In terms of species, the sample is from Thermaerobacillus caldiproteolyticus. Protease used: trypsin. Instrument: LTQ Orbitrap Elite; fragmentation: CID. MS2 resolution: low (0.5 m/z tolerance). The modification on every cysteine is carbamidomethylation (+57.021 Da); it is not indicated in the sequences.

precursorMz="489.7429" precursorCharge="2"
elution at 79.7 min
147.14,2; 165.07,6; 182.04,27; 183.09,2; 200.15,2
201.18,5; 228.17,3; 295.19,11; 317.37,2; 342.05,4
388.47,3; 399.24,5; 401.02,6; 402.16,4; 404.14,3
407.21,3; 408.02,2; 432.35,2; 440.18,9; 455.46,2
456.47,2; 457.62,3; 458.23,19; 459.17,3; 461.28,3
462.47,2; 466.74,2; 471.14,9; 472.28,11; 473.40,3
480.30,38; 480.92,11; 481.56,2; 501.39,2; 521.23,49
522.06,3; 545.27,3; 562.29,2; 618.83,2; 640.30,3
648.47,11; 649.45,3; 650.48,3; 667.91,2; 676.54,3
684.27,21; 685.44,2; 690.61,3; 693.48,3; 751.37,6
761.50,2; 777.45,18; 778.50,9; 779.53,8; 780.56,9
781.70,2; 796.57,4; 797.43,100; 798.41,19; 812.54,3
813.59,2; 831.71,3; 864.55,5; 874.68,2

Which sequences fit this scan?
NLTEPELY
Assignment confidence: near certain, 99%
Not ruled out: none

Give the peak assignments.
182.04 is y_1, 200.15 is a_2, 228.17 is b_2, 295.19 is y_2, 440.18 is b_4-H2O, 458.23 is b_4, 459.17 is b_4 13C, 480.30 is precursor-H2O++, 521.23 is y_4, 522.06 is y_4 13C, 684.27 is b_6, 685.44 is b_6 13C, 751.37 is y_6, 797.43 is b_7, 798.41 is b_7 13C, 864.55 is y_7

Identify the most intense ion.
The ion observed at m/z 797.43 is b_7. It represents the first 7 residues (NLTEPEL), charge 1+.